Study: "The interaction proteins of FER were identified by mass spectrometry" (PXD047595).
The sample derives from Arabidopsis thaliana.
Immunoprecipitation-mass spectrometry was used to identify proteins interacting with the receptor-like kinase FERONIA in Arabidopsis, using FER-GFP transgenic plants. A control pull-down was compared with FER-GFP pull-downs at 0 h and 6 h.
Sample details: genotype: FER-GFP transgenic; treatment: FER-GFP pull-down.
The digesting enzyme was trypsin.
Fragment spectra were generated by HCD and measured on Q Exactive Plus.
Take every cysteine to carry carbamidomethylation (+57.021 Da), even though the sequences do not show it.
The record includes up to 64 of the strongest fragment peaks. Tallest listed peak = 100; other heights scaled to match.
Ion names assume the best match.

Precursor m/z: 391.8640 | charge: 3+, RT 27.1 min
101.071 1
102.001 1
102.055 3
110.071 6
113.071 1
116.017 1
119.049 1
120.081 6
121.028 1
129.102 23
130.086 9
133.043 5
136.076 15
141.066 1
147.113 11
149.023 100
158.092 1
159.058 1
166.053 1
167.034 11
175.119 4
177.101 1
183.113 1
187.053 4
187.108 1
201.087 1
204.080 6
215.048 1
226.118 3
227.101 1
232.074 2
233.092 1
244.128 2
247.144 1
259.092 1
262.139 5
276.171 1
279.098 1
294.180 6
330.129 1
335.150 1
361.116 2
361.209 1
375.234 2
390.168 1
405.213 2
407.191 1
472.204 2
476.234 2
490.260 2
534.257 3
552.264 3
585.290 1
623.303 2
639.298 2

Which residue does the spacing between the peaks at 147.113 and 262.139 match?
The observed gap, 115.026, agrees with the residue mass of aspartate (D), 115.027.

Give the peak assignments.
y(1)+ +K = 147.113; y(2)+ +D = 262.139; y(3)+ +V = 361.209; y(4)+ +D = 476.234; y(5)+ +Y = 639.298; b(3)+ +KYD = 407.191; y(1)-H2O+ = 129.102; y(1)-NH3+ = 130.086; y(2)-H2O+ = 244.128; b(3)-NH3+ = 390.168; Y immonium = 136.076

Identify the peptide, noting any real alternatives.
KYDKYDVDK
Chance of being right: 0.98

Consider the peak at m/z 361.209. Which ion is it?
m/z 361.209 is identified as y(3)+, representing the last 3 residues (VDK), charge 1+.

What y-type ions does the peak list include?
y1, y2, y3, y4 and y5.

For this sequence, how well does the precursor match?
The expected m/z is 391.8644, making the error -1.0 ppm.

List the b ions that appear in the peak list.
b3.